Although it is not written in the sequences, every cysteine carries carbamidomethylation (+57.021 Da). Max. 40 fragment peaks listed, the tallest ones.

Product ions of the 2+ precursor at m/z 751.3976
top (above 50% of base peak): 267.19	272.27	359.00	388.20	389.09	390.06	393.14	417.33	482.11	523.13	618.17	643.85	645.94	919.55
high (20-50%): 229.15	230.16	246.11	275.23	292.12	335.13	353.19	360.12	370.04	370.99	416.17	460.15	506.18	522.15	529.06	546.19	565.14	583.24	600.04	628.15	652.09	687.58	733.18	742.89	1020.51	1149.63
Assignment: SQHETPLYTGLKK (0.90)
Modifications: none
Elemental formula: C67H108N18O21
Theoretical neutral mass: 1500.7936 Da
Error: -8.6 ppm
Backbone bonds with an ion: 6 of 12
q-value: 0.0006
Organism: Bacillus subtilis
Neutral mass: 1500.781 Da
Order not fixed by the main ion series: S1-Q2, P6-G10
Peaks accounted for:
388.20  y3+
919.55  y8+
643.85  y11++
482.11  b4+
583.24  b5+
275.23  y2+
1149.63  y10+
1020.51  y9+
353.19  b3+
335.13  b3-H2O+

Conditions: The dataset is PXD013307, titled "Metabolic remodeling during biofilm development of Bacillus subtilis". The sample originates from Bacillus subtilis subsp. subtilis NCIB 3610 = ATCC 6051 = DSM 10. Sample conditions: strain: NCIB 3610; material: pellicle biofilm cells; time: 28 h. The peptides result from digestion with trypsin. Peptide fragmentation: HCD. Fragment masses are of low resolution, good to about 0.5 m/z.